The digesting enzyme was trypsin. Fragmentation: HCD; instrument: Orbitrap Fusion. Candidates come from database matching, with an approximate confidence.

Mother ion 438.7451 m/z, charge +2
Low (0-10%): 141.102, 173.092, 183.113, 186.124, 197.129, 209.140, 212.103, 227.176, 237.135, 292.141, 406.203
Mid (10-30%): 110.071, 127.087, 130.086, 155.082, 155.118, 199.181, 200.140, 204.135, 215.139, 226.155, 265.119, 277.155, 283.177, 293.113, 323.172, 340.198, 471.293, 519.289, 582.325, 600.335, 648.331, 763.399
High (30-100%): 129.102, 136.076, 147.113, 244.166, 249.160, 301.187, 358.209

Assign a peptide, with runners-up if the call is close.
IYEIGPGK (0.99)

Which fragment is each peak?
{"136.076": "imm. Y", "358.209": "y4", "301.187": "y3", "249.160": "a2", "147.113": "y1", "129.102": "y1-H2O", "471.293": "y5", "600.335": "y6", "204.135": "y2", "155.082": "int GP", "582.325": "y6-H2O", "293.113": "int YE", "130.086": "y1-NH3", "265.119": "int YE-CO", "763.399": "y7", "127.087": "int GP-CO", "283.177": "y3-H2O", "340.198": "y4-H2O", "277.155": "b2", "186.124": "y2-H2O", "212.103": "int GPG"}

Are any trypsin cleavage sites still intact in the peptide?
None present.

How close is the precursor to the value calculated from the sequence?
We calculate m/z 438.7449, so the error is +0.4 ppm.

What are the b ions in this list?
b2.

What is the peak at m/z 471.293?
Assignment for m/z 471.293: y5, i.e. the last 5 residues (IGPGK), charge 1+.